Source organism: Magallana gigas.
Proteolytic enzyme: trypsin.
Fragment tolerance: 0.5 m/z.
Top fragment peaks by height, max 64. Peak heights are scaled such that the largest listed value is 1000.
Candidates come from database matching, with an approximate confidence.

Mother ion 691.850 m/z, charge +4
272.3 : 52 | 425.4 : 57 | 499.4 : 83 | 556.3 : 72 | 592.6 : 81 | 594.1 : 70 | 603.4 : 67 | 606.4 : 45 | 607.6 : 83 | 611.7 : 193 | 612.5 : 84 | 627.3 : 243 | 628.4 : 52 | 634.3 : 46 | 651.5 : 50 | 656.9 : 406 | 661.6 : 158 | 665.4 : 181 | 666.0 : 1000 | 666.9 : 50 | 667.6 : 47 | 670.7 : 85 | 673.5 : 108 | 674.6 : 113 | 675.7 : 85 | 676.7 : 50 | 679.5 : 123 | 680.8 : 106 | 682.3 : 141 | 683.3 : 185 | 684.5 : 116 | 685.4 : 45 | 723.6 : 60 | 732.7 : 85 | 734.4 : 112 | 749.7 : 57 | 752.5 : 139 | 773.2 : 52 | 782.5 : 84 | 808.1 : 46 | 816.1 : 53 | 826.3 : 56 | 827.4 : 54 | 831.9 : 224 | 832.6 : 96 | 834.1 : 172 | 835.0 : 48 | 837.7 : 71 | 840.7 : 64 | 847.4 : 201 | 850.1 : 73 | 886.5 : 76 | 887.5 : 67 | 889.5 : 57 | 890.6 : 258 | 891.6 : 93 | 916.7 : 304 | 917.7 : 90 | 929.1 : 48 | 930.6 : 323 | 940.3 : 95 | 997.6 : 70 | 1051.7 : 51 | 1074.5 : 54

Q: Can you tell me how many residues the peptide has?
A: 25 residues long.

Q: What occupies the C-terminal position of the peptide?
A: Arginine (R)

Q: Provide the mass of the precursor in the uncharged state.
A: (m/z − 1.00728) × 4 = 2763.371 Da.

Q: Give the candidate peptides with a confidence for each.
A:
* AQEIAQQNHLPC[Carbamidomethyl]IYLVDSGGANLPR: 99%

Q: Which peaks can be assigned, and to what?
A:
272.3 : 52 y2 | 425.4 : 57 unassigned | 499.4 : 83 y4 | 556.3 : 72 unassigned | 592.6 : 81 unassigned | 594.1 : 70 unassigned | 603.4 : 67 unassigned | 606.4 : 45 unassigned | 607.6 : 83 unassigned | 611.7 : 193 unassigned | 612.5 : 84 unassigned | 627.3 : 243 y6 | 628.4 : 52 y6 M+1 | 634.3 : 46 unassigned | 651.5 : 50 unassigned | 656.9 : 406 unassigned | 661.6 : 158 unassigned | 665.4 : 181 unassigned | 666.0 : 1000 y18(3+) | 666.9 : 50 unassigned | 667.6 : 47 unassigned | 670.7 : 85 unassigned | 673.5 : 108 unassigned | 674.6 : 113 unassigned | 675.7 : 85 unassigned | 676.7 : 50 unassigned | 679.5 : 123 unassigned | 680.8 : 106 unassigned | 682.3 : 141 unassigned | 683.3 : 185 unassigned | 684.5 : 116 unassigned | 685.4 : 45 unassigned | 723.6 : 60 unassigned | 732.7 : 85 unassigned | 734.4 : 112 unassigned | 749.7 : 57 unassigned | 752.5 : 139 b13(2+) | 773.2 : 52 unassigned | 782.5 : 84 unassigned | 808.1 : 46 unassigned | 816.1 : 53 unassigned | 826.3 : 56 unassigned | 827.4 : 54 unassigned | 831.9 : 224 unassigned | 832.6 : 96 unassigned | 834.1 : 172 b14(2+) | 835.0 : 48 unassigned | 837.7 : 71 unassigned | 840.7 : 64 unassigned | 847.4 : 201 unassigned | 850.1 : 73 unassigned | 886.5 : 76 y9 | 887.5 : 67 unassigned | 889.5 : 57 unassigned | 890.6 : 258 b15(2+) | 891.6 : 93 unassigned | 916.7 : 304 unassigned | 917.7 : 90 unassigned | 929.1 : 48 unassigned | 930.6 : 323 unassigned | 940.3 : 95 b16(2+) | 997.6 : 70 b17(2+) | 1051.7 : 51 unassigned | 1074.5 : 54 unassigned

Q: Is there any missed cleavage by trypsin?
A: None were missed.